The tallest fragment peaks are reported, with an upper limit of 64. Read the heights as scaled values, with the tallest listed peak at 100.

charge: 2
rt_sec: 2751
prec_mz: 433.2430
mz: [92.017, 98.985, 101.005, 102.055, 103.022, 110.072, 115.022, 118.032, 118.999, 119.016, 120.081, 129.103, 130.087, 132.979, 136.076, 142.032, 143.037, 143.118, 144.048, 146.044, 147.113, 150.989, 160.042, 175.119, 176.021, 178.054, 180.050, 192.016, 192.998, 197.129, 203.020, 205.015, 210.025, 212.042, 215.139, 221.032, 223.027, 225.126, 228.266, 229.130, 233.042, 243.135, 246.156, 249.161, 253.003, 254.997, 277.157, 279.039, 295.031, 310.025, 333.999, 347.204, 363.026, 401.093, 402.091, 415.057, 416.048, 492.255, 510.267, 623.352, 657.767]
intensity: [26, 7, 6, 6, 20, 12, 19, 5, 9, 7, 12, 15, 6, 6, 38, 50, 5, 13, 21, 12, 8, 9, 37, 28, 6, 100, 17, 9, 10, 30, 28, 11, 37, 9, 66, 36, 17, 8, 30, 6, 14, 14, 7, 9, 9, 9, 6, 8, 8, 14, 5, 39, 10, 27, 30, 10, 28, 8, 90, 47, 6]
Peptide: ELIYTAR
Assignment confidence: 95%
Monoisotopic mass: 864.4705 Da | Error: +1.1 ppm | Explained intensity: 30% | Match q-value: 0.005 | Observed mass: 864.471 Da
Interpreted peaks: 175.119: y1 | 246.156: y2 | 347.204: y3 | 510.267: y4 | 623.352: y5 | 243.135: b2 | 229.130: y2-NH3 | 492.255: y4-H2O | 225.126: b2-H2O | 102.055: a1 | 215.139: a2 | 136.076: Imm-Y

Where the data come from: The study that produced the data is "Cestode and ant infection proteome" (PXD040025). Derived from Temnothorax nylanderi. Digest: trypsin. Mass spectrometer: Q Exactive HF. Fragmentation method: HCD.